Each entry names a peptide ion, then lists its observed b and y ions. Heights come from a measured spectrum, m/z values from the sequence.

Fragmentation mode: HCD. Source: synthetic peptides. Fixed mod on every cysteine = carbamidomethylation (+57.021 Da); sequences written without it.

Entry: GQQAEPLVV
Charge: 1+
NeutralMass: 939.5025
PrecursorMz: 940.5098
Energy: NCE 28
# mz,relative abundance,assignment
186.087,74,b(2)
217.155,113,y(2)
314.146,181,b(3)
330.239,17,y(3)
385.183,184,b(4)
427.292,1000,y(4)
514.226,302,b(5)
556.334,67,y(5)
611.278,30,b(6)
724.362,157,b(7)
755.430,16,y(7)
823.431,389,b(8)
$$$$

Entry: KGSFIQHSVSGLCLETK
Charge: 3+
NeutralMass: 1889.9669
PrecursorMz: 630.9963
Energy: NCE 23
# mz,relative abundance,assignment
147.113,89,y(1)
248.160,404,y(2)
399.716,352,b(7)^2
443.233,812,b(8)^2
492.767,535,b(9)^2
536.283,255,b(10)^2
615.811,196,y(11)^2
650.318,172,y(5)
661.367,86,b(6)
701.351,80,b(13)^2
757.893,92,b(14)^2
820.423,324,y(7)
822.414,491,b(15)^2
853.433,90,y(15)^2
872.938,165,b(16)^2
881.943,788,y(16)^2
907.455,1000,y(8)
1006.524,385,y(9)
1093.556,278,y(10)
$$$$

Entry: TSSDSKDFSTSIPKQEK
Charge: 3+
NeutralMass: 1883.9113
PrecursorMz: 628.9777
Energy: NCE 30
# mz,relative abundance,assignment
147.113,214,y(1)
189.087,483,b(2)
276.155,37,y(2)
315.184,487,y(5)^2
391.146,43,b(4)
404.214,139,y(3)
415.243,67,y(7)^2
465.766,69,y(8)^2
478.204,43,b(9)^2
509.282,52,y(9)^2
532.309,51,y(4)
606.273,39,b(6)
628.786,1000,b(12)^2
640.330,49,y(11)^2
704.378,95,y(12)^2
721.300,75,b(7)
742.446,132,y(6)
747.894,258,y(13)^2
805.407,149,y(14)^2
829.478,186,y(7)
848.923,661,y(15)^2
868.368,114,b(8)
892.439,199,y(16)^2
930.525,93,y(8)
955.400,80,b(9)
1056.448,46,b(10)
1143.480,147,b(11)
$$$$

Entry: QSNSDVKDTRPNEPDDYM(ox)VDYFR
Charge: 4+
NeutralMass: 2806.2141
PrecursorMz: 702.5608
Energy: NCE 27
# mz,relative abundance,assignment
175.119,82,y(1)
216.098,47,b(2)
243.129,74,y(3)^2
322.187,92,y(2)
350.177,52,y(5)^2
423.694,162,y(6)^2
485.251,323,y(3)
505.226,90,y(7)^2
600.266,838,b(16)^3
600.278,838,y(4)
645.284,65,y(15)^3
699.346,1000,y(5)
736.342,76,b(13)^2
759.348,121,y(18)^3
759.363,121,b(7)
842.382,111,b(15)^2
846.381,311,y(6)
893.726,82,y(22)^3
899.896,433,b(16)^2
967.423,72,y(15)^2
981.427,278,b(17)^2
1054.945,87,b(18)^2
$$$$

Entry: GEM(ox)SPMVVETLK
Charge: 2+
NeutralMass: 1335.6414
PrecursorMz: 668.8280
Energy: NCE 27
# mz,relative abundance,assignment
147.113,158,y(1)
187.071,382,b(2)
260.197,86,y(2)
334.107,233,b(3)
361.245,159,y(3)
421.139,133,b(4)
458.762,203,y(8)^2
490.287,180,y(4)
575.796,201,y(10)^2
589.356,289,y(5)
688.424,180,y(6)
748.300,49,b(7)
819.464,85,y(7)
847.369,42,b(8)
916.517,1000,y(8)
1003.549,492,y(9)
1150.585,261,y(10)
$$$$

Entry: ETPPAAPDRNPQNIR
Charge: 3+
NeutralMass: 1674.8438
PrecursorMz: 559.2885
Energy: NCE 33
# mz,relative abundance,assignment
175.119,124,y(1)
231.098,53,b(2)
288.203,13,y(2)
314.182,15,y(5)^2
402.246,13,y(3)
449.254,82,y(7)^2
555.294,322,y(9)^2
590.813,196,y(10)^2
626.331,271,y(11)^2
627.357,45,y(5)
674.858,1000,y(12)^2
723.384,469,y(13)^2
$$$$

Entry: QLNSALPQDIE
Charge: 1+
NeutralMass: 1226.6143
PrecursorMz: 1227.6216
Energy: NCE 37
# mz,relative abundance,assignment
148.060,273,y(1)
242.150,981,b(2)
356.193,515,b(3)
514.262,451,b(5)
601.283,1000,y(5)
$$$$

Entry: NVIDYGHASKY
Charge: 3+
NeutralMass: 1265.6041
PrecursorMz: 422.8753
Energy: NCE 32
# mz,relative abundance,assignment
182.081,1000,y(1)
214.119,492,b(2)
303.156,337,y(5)^2
310.176,341,y(2)
327.203,38,b(3)
331.666,543,y(6)^2
397.208,275,y(3)
413.198,568,y(7)^2
468.245,446,y(4)
470.712,732,y(8)^2
527.254,146,y(9)^2
605.304,242,y(5)
662.314,455,b(6)
662.326,455,y(6)
825.389,218,y(7)
940.416,300,y(8)
$$$$